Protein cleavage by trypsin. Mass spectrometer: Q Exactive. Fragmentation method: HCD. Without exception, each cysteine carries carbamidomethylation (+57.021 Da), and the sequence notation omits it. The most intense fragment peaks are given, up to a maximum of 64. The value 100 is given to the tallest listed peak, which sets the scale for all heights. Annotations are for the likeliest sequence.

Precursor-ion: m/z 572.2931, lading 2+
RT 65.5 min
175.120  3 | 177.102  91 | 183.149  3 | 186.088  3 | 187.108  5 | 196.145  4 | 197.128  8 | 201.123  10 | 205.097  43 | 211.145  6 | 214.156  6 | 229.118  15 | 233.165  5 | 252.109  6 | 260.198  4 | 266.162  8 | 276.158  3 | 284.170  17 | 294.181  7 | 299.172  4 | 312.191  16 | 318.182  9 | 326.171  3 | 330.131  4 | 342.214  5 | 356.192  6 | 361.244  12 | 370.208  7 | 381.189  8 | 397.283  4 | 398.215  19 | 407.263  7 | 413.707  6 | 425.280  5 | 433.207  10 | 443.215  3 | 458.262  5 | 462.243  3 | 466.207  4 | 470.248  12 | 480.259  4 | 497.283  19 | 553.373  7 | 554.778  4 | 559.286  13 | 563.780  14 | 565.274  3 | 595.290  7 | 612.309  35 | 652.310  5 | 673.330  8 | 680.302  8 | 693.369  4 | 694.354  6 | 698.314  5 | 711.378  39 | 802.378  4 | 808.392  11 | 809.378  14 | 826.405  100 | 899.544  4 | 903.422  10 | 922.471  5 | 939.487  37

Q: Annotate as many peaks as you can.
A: a2 = 177.102 | int. ID-CO = 201.123 | b2 = 205.097 | int. ID = 229.118 | int. NH = 252.109 | y2-H2O = 266.162 | y2 = 284.170 | b3 = 318.182 | int. DVD = 330.131 | y6++ = 356.192 | y3-NH3 = 381.189 | y3 = 398.215 | y7++ = 413.707 | b4 = 433.207 | int. IDVD = 443.215 | int. DVNH = 466.207 | y8++ = 470.248 | y4-NH3 = 480.259 | y4 = 497.283 | parent-NH3++ = 563.780 | y5 = 612.309 | y6-H2O = 693.369 | y6-NH3 = 694.354 | y6 = 711.378 | y7-H2O = 808.392 | y7-NH3 = 809.378 | y7 = 826.405 | y8 = 939.487

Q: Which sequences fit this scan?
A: GFIDVDVNHK (near certain)

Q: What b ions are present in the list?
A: b2, b3 and b4.